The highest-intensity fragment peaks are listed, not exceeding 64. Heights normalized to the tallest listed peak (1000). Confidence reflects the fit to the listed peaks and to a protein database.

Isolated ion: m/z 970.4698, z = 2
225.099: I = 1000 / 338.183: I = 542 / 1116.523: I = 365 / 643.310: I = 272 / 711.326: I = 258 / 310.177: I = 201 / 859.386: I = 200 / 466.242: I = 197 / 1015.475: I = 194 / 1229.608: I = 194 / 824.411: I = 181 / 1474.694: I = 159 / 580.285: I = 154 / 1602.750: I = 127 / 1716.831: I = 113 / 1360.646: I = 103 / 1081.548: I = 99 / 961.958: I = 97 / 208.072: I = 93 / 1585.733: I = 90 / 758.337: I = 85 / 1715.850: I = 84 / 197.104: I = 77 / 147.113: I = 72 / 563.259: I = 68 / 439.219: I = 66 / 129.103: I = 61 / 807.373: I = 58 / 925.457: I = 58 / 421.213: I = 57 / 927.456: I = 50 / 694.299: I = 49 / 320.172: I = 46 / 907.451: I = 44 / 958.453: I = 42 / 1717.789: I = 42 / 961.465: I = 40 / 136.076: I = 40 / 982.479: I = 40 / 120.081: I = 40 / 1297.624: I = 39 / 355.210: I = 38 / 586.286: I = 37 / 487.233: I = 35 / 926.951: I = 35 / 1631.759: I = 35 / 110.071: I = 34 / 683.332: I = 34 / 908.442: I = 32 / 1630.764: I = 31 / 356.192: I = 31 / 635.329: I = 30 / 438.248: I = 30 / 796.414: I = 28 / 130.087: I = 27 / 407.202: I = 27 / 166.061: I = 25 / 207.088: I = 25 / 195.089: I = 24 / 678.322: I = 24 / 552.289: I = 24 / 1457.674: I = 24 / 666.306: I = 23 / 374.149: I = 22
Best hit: SHIQNMITGVTDGFEYK
ID confidence: 0.99
PTMs: none | Formula: C85H130N22O28S | Explained intensity: 91% | Cleavages seen: 16 of 16 | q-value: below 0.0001 | From protein: Large ribosomal subunit protein uL6 (rpl6, Q6LXD7) | Residues: 73-89
Marked peaks: imm H at 110.071 | imm F at 120.081 | y1-H2O at 129.103 | y1-NH3 at 130.087 | imm Y at 136.076 | y1 at 147.113 | a2 at 197.104 | b2-H2O at 207.088 | b2 at 225.099 | y2 at 310.177 | b3-H2O at 320.172 | b3 at 338.183 | internal IQN at 356.192 | internal QNM at 374.149 | y3-H2O at 421.213 | a4 at 438.248 | y3 at 439.219 | b4 at 466.242 | internal IQNM at 487.233 | a5 at 552.289 | b5-NH3 at 563.259 | b5 at 580.285 | y4 at 586.286 | y5 at 643.310 | a6 at 683.332 | b6-NH3 at 694.299 | b6 at 711.326 | y6 at 758.337 | a7 at 796.414 | b7 at 824.411 | y7 at 859.386 | b8-H2O at 907.451 | b8 at 925.457 | y16++ at 926.951 | y16++ isotope at 927.456 | y8 at 958.453 | p-H2O++ at 961.465 | p-NH3++ at 961.958 | b9 at 982.479 | y9 at 1015.475 | b10 at 1081.548 | y10 at 1116.523 | y11 at 1229.608 | b12 at 1297.624 | y12 at 1360.646 | y13-NH3 at 1457.674 | y13 at 1474.694 | y14-NH3 at 1585.733 | y14 at 1602.750 | b15 at 1630.764 | b15 isotope at 1631.759

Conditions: Species in the dataset: Nitratidesulfovibrio vulgaris str. Hildenborough and Methanococcus maripaludis S2. Experimental condition: treatment: monoculture; material: whole cells; medium: CCMA medium, anaerobic, 37 °C; time: stationary phase. Digested with trypsin. Measured on Orbitrap Exploris 480 (HCD).